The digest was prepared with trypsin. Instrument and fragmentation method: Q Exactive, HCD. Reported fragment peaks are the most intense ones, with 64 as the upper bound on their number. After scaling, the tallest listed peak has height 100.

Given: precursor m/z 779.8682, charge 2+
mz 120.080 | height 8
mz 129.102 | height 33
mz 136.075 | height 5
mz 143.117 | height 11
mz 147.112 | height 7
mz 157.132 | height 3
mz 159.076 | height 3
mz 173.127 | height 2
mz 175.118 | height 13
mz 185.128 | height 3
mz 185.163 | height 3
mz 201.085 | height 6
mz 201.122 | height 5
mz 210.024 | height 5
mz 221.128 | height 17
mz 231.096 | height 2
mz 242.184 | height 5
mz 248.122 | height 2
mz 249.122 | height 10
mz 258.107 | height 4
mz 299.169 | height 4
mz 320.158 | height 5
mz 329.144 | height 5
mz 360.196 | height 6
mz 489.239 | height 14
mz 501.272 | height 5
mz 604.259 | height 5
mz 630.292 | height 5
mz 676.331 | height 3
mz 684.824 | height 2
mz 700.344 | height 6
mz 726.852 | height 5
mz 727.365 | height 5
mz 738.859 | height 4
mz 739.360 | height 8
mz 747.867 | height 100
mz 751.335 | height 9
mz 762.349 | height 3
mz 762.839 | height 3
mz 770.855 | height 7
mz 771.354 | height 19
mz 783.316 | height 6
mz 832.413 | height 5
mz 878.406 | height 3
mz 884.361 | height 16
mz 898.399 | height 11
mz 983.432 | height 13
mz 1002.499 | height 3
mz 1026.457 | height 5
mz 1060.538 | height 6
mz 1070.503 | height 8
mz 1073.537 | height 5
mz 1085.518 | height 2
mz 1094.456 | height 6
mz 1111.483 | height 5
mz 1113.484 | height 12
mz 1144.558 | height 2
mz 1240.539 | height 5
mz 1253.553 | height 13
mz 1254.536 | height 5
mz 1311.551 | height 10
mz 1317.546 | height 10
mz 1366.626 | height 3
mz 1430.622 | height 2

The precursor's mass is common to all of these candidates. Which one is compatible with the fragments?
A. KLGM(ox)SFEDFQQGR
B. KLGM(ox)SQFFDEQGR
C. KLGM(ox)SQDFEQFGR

Choice B, KLGM(ox)SQFFDEQGR. Matched fragment ions of the b and y series: 7 for A, 12 for B and 7 for C.

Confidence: 99%
Fragment annotation: 175.118 y1 | 360.196 y3 | 489.239 y4 | 604.259 y5 | 751.335 y6 | 898.399 y7 | 1026.457 y8 | 1113.484 y9 | 1317.546 y11 | 1430.622 y12 | 242.184 b2 | 1070.503 b9 | 1253.553 y11-CH4SO | 1366.626 y12-CH4SO | 747.867 precursor-CH4SO^2+ | 770.855 precursor-H2O^2+ | 771.354 precursor-NH3^2+ | 120.080 immonium F